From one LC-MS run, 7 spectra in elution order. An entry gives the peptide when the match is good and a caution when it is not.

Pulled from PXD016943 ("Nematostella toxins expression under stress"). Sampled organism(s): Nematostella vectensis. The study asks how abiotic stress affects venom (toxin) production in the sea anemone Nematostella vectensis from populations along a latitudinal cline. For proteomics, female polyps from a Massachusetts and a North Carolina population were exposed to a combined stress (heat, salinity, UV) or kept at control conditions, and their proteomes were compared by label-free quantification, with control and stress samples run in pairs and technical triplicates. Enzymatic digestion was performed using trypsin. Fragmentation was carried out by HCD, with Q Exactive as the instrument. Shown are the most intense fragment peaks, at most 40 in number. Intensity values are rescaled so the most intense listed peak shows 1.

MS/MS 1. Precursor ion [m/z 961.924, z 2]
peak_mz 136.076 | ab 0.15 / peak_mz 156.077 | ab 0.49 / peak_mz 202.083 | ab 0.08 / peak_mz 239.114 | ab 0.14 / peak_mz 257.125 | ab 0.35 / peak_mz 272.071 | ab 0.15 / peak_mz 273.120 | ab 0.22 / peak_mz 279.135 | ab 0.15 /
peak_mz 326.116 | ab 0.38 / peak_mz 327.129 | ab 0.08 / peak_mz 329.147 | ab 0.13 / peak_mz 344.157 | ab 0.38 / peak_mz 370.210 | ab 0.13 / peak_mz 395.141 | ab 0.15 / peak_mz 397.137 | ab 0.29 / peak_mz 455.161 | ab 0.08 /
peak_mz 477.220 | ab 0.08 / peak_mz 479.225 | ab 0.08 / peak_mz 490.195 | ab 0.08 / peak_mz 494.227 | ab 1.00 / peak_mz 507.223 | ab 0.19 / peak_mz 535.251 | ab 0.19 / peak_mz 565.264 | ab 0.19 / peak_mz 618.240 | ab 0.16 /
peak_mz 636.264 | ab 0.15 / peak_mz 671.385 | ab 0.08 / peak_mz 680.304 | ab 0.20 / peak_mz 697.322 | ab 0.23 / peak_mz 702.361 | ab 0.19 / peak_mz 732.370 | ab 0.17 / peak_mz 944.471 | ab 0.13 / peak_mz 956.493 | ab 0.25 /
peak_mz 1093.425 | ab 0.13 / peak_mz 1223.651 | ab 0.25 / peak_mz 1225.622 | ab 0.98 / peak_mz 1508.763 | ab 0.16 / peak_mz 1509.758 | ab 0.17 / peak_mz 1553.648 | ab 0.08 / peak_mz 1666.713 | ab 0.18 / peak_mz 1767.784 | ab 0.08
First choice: KEAESC[+57.0215]DC[+57.0215]IQGFQLTH - tentative or KEAESC[+57.0215]DC[+57.0215]LQGFQLTH - tentative
I/L variants: identical fragment masses.
Ions assigned (first sequence):
peak_mz 136.076 | ab 0.15 | label none / peak_mz 156.077 | ab 0.49 | label y1 / peak_mz 202.083 | ab 0.08 | label none / peak_mz 239.114 | ab 0.14 | label y2-18 / peak_mz 257.125 | ab 0.35 | label y2 / peak_mz 272.071 | ab 0.15 | label none / peak_mz 273.120 | ab 0.22 | label none / peak_mz 279.135 | ab 0.15 | label none /
peak_mz 326.116 | ab 0.38 | label none / peak_mz 327.129 | ab 0.08 | label none / peak_mz 329.147 | ab 0.13 | label none / peak_mz 344.157 | ab 0.38 | label none / peak_mz 370.210 | ab 0.13 | label y3 / peak_mz 395.141 | ab 0.15 | label none / peak_mz 397.137 | ab 0.29 | label none / peak_mz 455.161 | ab 0.08 | label none /
peak_mz 477.220 | ab 0.08 | label none / peak_mz 479.225 | ab 0.08 | label none / peak_mz 490.195 | ab 0.08 | label none / peak_mz 494.227 | ab 1.00 | label none / peak_mz 507.223 | ab 0.19 | label none / peak_mz 535.251 | ab 0.19 | label none / peak_mz 565.264 | ab 0.19 | label none / peak_mz 618.240 | ab 0.16 | label none /
peak_mz 636.264 | ab 0.15 | label none / peak_mz 671.385 | ab 0.08 | label none / peak_mz 680.304 | ab 0.20 | label none / peak_mz 697.322 | ab 0.23 | label none / peak_mz 702.361 | ab 0.19 | label y6 / peak_mz 732.370 | ab 0.17 | label none / peak_mz 944.471 | ab 0.13 | label none / peak_mz 956.493 | ab 0.25 | label none /
peak_mz 1093.425 | ab 0.13 | label b9 / peak_mz 1223.651 | ab 0.25 | label none / peak_mz 1225.622 | ab 0.98 | label none / peak_mz 1508.763 | ab 0.16 | label none / peak_mz 1509.758 | ab 0.17 | label none / peak_mz 1553.648 | ab 0.08 | label b13 / peak_mz 1666.713 | ab 0.18 | label b14 / peak_mz 1767.784 | ab 0.08 | label b15

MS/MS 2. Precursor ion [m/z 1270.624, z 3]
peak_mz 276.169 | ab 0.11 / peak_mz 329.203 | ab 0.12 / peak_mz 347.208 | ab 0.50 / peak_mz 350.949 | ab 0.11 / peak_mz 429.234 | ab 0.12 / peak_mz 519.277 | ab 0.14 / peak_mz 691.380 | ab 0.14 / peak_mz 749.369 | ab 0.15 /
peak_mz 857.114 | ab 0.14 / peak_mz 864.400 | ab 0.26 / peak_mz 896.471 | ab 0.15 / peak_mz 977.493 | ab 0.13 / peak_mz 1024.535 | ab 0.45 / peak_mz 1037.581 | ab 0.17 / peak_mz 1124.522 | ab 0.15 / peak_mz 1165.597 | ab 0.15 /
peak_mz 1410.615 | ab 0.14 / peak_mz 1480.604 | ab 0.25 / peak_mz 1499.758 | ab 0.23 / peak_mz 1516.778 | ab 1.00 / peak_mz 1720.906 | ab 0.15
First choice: FKAPNPAPTIPEAKPAVEQEEEEEEAIDETGVESK via the M+1 peak - tentative
Ions assigned:
peak_mz 276.169 | ab 0.11 | label b2 / peak_mz 329.203 | ab 0.12 | label none / peak_mz 347.208 | ab 0.50 | label b3 / peak_mz 350.949 | ab 0.11 | label none / peak_mz 429.234 | ab 0.12 | label none / peak_mz 519.277 | ab 0.14 | label y5 / peak_mz 691.380 | ab 0.14 | label none / peak_mz 749.369 | ab 0.15 | label y7 /
peak_mz 857.114 | ab 0.14 | label none / peak_mz 864.400 | ab 0.26 | label y8 / peak_mz 896.471 | ab 0.15 | label none / peak_mz 977.493 | ab 0.13 | label none / peak_mz 1024.535 | ab 0.45 | label none / peak_mz 1037.581 | ab 0.17 | label b10 / peak_mz 1124.522 | ab 0.15 | label none / peak_mz 1165.597 | ab 0.15 | label none /
peak_mz 1410.615 | ab 0.14 | label none / peak_mz 1480.604 | ab 0.25 | label none / peak_mz 1499.758 | ab 0.23 | label none / peak_mz 1516.778 | ab 1.00 | label none / peak_mz 1720.906 | ab 0.15 | label none

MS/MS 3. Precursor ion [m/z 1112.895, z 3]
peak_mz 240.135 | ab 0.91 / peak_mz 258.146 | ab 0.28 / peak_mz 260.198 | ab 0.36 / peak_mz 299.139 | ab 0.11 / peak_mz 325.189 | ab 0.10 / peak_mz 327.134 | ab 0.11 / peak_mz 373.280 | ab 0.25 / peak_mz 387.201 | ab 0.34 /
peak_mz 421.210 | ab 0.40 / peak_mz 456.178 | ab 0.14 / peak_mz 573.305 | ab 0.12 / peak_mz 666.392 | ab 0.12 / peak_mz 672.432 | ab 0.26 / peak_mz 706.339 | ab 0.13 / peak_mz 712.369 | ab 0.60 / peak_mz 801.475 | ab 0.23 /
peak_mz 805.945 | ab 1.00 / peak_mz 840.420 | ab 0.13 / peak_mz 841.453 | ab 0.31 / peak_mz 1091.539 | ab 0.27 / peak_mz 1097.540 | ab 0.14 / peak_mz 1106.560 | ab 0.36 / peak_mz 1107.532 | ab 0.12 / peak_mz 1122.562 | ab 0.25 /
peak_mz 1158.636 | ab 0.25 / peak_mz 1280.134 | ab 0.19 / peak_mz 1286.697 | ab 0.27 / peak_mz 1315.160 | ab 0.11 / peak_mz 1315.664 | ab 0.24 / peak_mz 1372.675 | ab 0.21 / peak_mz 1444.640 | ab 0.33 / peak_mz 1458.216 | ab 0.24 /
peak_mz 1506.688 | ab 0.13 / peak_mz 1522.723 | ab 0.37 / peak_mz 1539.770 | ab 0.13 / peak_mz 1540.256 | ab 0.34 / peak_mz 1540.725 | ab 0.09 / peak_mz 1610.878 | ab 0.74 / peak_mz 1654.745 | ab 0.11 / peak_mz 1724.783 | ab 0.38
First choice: EKYGIDATNVGDEGGFAPNIQDNKEGLELLK via the M+2 peak - fairly confident
Ions assigned:
peak_mz 240.135 | ab 0.91 | label b2-18 / peak_mz 258.146 | ab 0.28 | label b2 / peak_mz 260.198 | ab 0.36 | label y2 / peak_mz 299.139 | ab 0.11 | label none / peak_mz 325.189 | ab 0.10 | label int(PNI) / peak_mz 327.134 | ab 0.11 | label none / peak_mz 373.280 | ab 0.25 | label y3 / peak_mz 387.201 | ab 0.34 | label none /
peak_mz 421.210 | ab 0.40 | label b3 / peak_mz 456.178 | ab 0.14 | label none / peak_mz 573.305 | ab 0.12 | label b5-18 / peak_mz 666.392 | ab 0.12 | label none / peak_mz 672.432 | ab 0.26 | label y6 / peak_mz 706.339 | ab 0.13 | label b6 / peak_mz 712.369 | ab 0.60 | label none / peak_mz 801.475 | ab 0.23 | label y7 /
peak_mz 805.945 | ab 1.00 | label y14^2 / peak_mz 840.420 | ab 0.13 | label none / peak_mz 841.453 | ab 0.31 | label y15^2 / peak_mz 1091.539 | ab 0.27 | label b10 / peak_mz 1097.540 | ab 0.14 | label none / peak_mz 1106.560 | ab 0.36 | label precursor-17^3 / peak_mz 1107.532 | ab 0.12 | label none / peak_mz 1122.562 | ab 0.25 | label y21^2 /
peak_mz 1158.636 | ab 0.25 | label y10 / peak_mz 1280.134 | ab 0.19 | label none / peak_mz 1286.697 | ab 0.27 | label y11 / peak_mz 1315.160 | ab 0.11 | label y25^2 / peak_mz 1315.664 | ab 0.24 | label y25^2 iso1 / peak_mz 1372.675 | ab 0.21 | label y26^2 / peak_mz 1444.640 | ab 0.33 | label none / peak_mz 1458.216 | ab 0.24 | label none /
peak_mz 1506.688 | ab 0.13 | label b15 / peak_mz 1522.723 | ab 0.37 | label none / peak_mz 1539.770 | ab 0.13 | label none / peak_mz 1540.256 | ab 0.34 | label none / peak_mz 1540.725 | ab 0.09 | label none / peak_mz 1610.878 | ab 0.74 | label y14 / peak_mz 1654.745 | ab 0.11 | label none / peak_mz 1724.783 | ab 0.38 | label b17

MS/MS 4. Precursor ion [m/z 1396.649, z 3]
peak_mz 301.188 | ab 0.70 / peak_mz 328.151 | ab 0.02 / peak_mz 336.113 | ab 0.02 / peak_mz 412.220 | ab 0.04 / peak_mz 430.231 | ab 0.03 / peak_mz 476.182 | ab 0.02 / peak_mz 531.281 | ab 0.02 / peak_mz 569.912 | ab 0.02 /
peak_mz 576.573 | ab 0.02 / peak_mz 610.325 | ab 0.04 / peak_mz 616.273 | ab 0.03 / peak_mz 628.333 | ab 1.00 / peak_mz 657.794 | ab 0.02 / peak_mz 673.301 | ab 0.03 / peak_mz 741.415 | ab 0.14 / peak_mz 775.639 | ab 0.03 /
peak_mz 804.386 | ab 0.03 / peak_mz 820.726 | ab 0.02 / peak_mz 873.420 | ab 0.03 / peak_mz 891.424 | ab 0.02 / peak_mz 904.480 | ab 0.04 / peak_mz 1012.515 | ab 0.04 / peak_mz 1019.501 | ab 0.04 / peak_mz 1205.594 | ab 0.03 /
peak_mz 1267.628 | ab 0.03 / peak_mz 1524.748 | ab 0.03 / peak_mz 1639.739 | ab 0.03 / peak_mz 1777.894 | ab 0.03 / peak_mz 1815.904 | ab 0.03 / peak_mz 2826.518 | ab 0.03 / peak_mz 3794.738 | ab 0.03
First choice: DAGYGGLGLSIEGPSKAEINC[+57.0215]VDNEDGTC[+57.0215]SVDYLPTEPGK via the M+3 peak - leaning
Ions assigned:
peak_mz 301.188 | ab 0.70 | label y3 / peak_mz 328.151 | ab 0.02 | label int(PTE) / peak_mz 336.113 | ab 0.02 | label none / peak_mz 412.220 | ab 0.04 | label y4-18 / peak_mz 430.231 | ab 0.03 | label y4 / peak_mz 476.182 | ab 0.02 | label none / peak_mz 531.281 | ab 0.02 | label y5 / peak_mz 569.912 | ab 0.02 | label none /
peak_mz 576.573 | ab 0.02 | label none / peak_mz 610.325 | ab 0.04 | label y6-18 / peak_mz 616.273 | ab 0.03 | label b7-18 / peak_mz 628.333 | ab 1.00 | label y6 / peak_mz 657.794 | ab 0.02 | label none / peak_mz 673.301 | ab 0.03 | label b8-18 / peak_mz 741.415 | ab 0.14 | label y7 / peak_mz 775.639 | ab 0.03 | label none /
peak_mz 804.386 | ab 0.03 | label b9 / peak_mz 820.726 | ab 0.02 | label none / peak_mz 873.420 | ab 0.03 | label b10-18 / peak_mz 891.424 | ab 0.02 | label b10 / peak_mz 904.480 | ab 0.04 | label y8 / peak_mz 1012.515 | ab 0.04 | label none / peak_mz 1019.501 | ab 0.04 | label y9 / peak_mz 1205.594 | ab 0.03 | label y11 /
peak_mz 1267.628 | ab 0.03 | label none / peak_mz 1524.748 | ab 0.03 | label none / peak_mz 1639.739 | ab 0.03 | label none / peak_mz 1777.894 | ab 0.03 | label none / peak_mz 1815.904 | ab 0.03 | label b19 / peak_mz 2826.518 | ab 0.03 | label none / peak_mz 3794.738 | ab 0.03 | label none

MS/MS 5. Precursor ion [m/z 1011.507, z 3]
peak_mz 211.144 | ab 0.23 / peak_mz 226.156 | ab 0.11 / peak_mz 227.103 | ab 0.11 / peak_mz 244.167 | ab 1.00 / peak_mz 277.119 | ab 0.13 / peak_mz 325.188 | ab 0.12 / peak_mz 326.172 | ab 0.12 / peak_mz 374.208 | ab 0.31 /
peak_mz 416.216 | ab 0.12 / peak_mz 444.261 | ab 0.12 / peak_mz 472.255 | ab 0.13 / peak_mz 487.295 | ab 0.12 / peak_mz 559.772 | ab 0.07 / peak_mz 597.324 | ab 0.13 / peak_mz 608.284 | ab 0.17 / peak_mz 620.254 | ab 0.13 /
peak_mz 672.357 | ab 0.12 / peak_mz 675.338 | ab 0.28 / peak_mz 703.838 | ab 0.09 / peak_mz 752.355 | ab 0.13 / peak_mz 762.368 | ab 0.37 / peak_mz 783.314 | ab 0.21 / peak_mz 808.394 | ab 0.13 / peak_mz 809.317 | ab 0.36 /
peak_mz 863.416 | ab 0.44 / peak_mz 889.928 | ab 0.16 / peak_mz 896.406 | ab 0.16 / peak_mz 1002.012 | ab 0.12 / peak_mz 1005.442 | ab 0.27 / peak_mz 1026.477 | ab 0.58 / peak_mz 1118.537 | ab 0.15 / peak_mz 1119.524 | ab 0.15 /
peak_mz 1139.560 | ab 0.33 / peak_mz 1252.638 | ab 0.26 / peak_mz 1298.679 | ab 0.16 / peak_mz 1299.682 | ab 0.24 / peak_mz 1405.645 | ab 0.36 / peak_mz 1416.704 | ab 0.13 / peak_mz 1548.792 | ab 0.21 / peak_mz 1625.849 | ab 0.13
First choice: AEPHDC[+57.0215]VPVLATDPLYILYTSGTTGDPK via the M+2 peak - fairly confident
Ions assigned:
peak_mz 211.144 | ab 0.23 | label int(PL) / peak_mz 226.156 | ab 0.11 | label y2-18 / peak_mz 227.103 | ab 0.11 | label int(EP) / peak_mz 244.167 | ab 1.00 | label y2 / peak_mz 277.119 | ab 0.13 | label none / peak_mz 325.188 | ab 0.12 | label none / peak_mz 326.172 | ab 0.12 | label int(DPL) / peak_mz 374.208 | ab 0.31 | label int(PLY) /
peak_mz 416.216 | ab 0.12 | label y4 / peak_mz 444.261 | ab 0.12 | label none / peak_mz 472.255 | ab 0.13 | label none / peak_mz 487.295 | ab 0.12 | label int(PLYI) / peak_mz 559.772 | ab 0.07 | label b10^2 / peak_mz 597.324 | ab 0.13 | label int(PVLATD) / peak_mz 608.284 | ab 0.17 | label none / peak_mz 620.254 | ab 0.13 | label none /
peak_mz 672.357 | ab 0.12 | label none / peak_mz 675.338 | ab 0.28 | label y7 / peak_mz 703.838 | ab 0.09 | label none / peak_mz 752.355 | ab 0.13 | label none / peak_mz 762.368 | ab 0.37 | label y8 / peak_mz 783.314 | ab 0.21 | label none / peak_mz 808.394 | ab 0.13 | label b15^2 / peak_mz 809.317 | ab 0.36 | label b7 /
peak_mz 863.416 | ab 0.44 | label y9 / peak_mz 889.928 | ab 0.16 | label b16^2 / peak_mz 896.406 | ab 0.16 | label none / peak_mz 1002.012 | ab 0.12 | label none / peak_mz 1005.442 | ab 0.27 | label b9 / peak_mz 1026.477 | ab 0.58 | label y10 / peak_mz 1118.537 | ab 0.15 | label b10 / peak_mz 1119.524 | ab 0.15 | label none /
peak_mz 1139.560 | ab 0.33 | label y11 / peak_mz 1252.638 | ab 0.26 | label y12 / peak_mz 1298.679 | ab 0.16 | label none / peak_mz 1299.682 | ab 0.24 | label none / peak_mz 1405.645 | ab 0.36 | label b13 / peak_mz 1416.704 | ab 0.13 | label none / peak_mz 1548.792 | ab 0.21 | label none / peak_mz 1625.849 | ab 0.13 | label y15

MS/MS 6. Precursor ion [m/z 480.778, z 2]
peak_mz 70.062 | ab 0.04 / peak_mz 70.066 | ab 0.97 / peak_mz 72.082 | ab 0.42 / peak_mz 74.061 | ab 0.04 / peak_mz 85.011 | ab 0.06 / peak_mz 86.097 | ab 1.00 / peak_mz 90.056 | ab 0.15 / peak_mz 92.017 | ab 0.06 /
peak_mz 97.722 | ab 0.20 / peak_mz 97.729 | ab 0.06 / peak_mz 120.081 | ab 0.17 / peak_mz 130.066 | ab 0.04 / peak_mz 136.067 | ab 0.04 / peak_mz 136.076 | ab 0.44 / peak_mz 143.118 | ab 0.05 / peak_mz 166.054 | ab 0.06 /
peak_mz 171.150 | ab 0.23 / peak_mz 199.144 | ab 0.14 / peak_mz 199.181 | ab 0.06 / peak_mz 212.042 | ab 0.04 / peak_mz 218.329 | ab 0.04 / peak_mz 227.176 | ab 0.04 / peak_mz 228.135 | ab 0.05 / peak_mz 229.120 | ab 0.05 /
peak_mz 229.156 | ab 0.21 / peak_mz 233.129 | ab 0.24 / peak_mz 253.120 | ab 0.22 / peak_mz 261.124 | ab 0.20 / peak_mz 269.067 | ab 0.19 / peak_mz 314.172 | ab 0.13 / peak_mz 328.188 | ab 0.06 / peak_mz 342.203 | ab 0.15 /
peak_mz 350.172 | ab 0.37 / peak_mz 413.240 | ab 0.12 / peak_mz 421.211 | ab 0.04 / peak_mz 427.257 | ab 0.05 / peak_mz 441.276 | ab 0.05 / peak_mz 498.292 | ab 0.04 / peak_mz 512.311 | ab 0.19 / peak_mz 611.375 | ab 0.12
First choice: VVDLLAPYA - confident
Ions assigned:
peak_mz 70.062 | ab 0.04 | label none / peak_mz 70.066 | ab 0.97 | label immonium P / peak_mz 72.082 | ab 0.42 | label immonium V / peak_mz 74.061 | ab 0.04 | label none / peak_mz 85.011 | ab 0.06 | label none / peak_mz 86.097 | ab 1.00 | label immonium L/I / peak_mz 90.056 | ab 0.15 | label y1 / peak_mz 92.017 | ab 0.06 | label none /
peak_mz 97.722 | ab 0.20 | label none / peak_mz 97.729 | ab 0.06 | label none / peak_mz 120.081 | ab 0.17 | label none / peak_mz 130.066 | ab 0.04 | label none / peak_mz 136.067 | ab 0.04 | label none / peak_mz 136.076 | ab 0.44 | label immonium Y / peak_mz 143.118 | ab 0.05 | label none / peak_mz 166.054 | ab 0.06 | label none /
peak_mz 171.150 | ab 0.23 | label a2 / peak_mz 199.144 | ab 0.14 | label b2 / peak_mz 199.181 | ab 0.06 | label int(LL-28) / peak_mz 212.042 | ab 0.04 | label none / peak_mz 218.329 | ab 0.04 | label none / peak_mz 227.176 | ab 0.04 | label int(LL) / peak_mz 228.135 | ab 0.05 | label none / peak_mz 229.120 | ab 0.05 | label int(DL) /
peak_mz 229.156 | ab 0.21 | label none / peak_mz 233.129 | ab 0.24 | label int(PY-28) / peak_mz 253.120 | ab 0.22 | label y2 / peak_mz 261.124 | ab 0.20 | label int(PY) / peak_mz 269.067 | ab 0.19 | label none / peak_mz 314.172 | ab 0.13 | label b3 / peak_mz 328.188 | ab 0.06 | label int(VDL) / peak_mz 342.203 | ab 0.15 | label int(DLL) /
peak_mz 350.172 | ab 0.37 | label y3 / peak_mz 413.240 | ab 0.12 | label int(DLLA) / peak_mz 421.211 | ab 0.04 | label y4 / peak_mz 427.257 | ab 0.05 | label b4 / peak_mz 441.276 | ab 0.05 | label int(VDLL) / peak_mz 498.292 | ab 0.04 | label none / peak_mz 512.311 | ab 0.19 | label none / peak_mz 611.375 | ab 0.12 | label b6

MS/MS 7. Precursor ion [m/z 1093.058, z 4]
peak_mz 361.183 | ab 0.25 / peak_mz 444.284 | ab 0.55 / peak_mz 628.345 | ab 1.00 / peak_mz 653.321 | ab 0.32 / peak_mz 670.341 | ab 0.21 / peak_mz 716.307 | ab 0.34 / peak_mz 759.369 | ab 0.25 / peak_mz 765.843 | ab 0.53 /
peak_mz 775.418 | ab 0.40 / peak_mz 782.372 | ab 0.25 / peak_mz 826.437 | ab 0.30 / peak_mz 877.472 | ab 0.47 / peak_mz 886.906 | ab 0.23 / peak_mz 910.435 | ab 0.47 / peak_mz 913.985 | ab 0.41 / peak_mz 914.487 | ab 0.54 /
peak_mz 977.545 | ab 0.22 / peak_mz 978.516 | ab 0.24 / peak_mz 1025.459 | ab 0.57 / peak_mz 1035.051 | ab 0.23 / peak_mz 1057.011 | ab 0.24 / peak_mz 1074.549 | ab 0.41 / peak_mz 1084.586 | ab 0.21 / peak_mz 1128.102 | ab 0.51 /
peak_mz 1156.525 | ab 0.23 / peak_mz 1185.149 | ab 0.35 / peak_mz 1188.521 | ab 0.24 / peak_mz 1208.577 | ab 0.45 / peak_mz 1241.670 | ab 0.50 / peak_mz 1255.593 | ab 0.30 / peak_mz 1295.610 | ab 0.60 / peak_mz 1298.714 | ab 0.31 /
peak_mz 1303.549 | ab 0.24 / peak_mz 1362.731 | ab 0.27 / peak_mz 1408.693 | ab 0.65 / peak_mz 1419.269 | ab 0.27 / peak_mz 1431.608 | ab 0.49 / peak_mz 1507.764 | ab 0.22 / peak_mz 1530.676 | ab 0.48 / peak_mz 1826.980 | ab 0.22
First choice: HLLSSDEGADYDQVIEINLSVLEPHVNGPFTPDLAHPISK via the M+2 peak - fairly confident
Ions assigned:
peak_mz 361.183 | ab 0.25 | label none / peak_mz 444.284 | ab 0.55 | label y4 / peak_mz 628.345 | ab 1.00 | label none / peak_mz 653.321 | ab 0.32 | label none / peak_mz 670.341 | ab 0.21 | label none / peak_mz 716.307 | ab 0.34 | label b13^2 / peak_mz 759.369 | ab 0.25 | label none / peak_mz 765.843 | ab 0.53 | label b14^2 /
peak_mz 775.418 | ab 0.40 | label none / peak_mz 782.372 | ab 0.25 | label b7 / peak_mz 826.437 | ab 0.30 | label none / peak_mz 877.472 | ab 0.47 | label none / peak_mz 886.906 | ab 0.23 | label b16^2 / peak_mz 910.435 | ab 0.47 | label b9 / peak_mz 913.985 | ab 0.41 | label y17^2 / peak_mz 914.487 | ab 0.54 | label y17^2 iso1 /
peak_mz 977.545 | ab 0.22 | label y9 / peak_mz 978.516 | ab 0.24 | label y18^2 / peak_mz 1025.459 | ab 0.57 | label b10 / peak_mz 1035.051 | ab 0.23 | label y19^2 / peak_mz 1057.011 | ab 0.24 | label b19^2 / peak_mz 1074.549 | ab 0.41 | label none / peak_mz 1084.586 | ab 0.21 | label y20^2 / peak_mz 1128.102 | ab 0.51 | label y21^2 /
peak_mz 1156.525 | ab 0.23 | label none / peak_mz 1185.149 | ab 0.35 | label none / peak_mz 1188.521 | ab 0.24 | label b11 / peak_mz 1208.577 | ab 0.45 | label none / peak_mz 1241.670 | ab 0.50 | label y23^2 / peak_mz 1255.593 | ab 0.30 | label none / peak_mz 1295.610 | ab 0.60 | label none / peak_mz 1298.714 | ab 0.31 | label none /
peak_mz 1303.549 | ab 0.24 | label b12 / peak_mz 1362.731 | ab 0.27 | label y25^2 / peak_mz 1408.693 | ab 0.65 | label none / peak_mz 1419.269 | ab 0.27 | label y26^2 / peak_mz 1431.608 | ab 0.49 | label b13 / peak_mz 1507.764 | ab 0.22 | label none / peak_mz 1530.676 | ab 0.48 | label b14 / peak_mz 1826.980 | ab 0.22 | label y17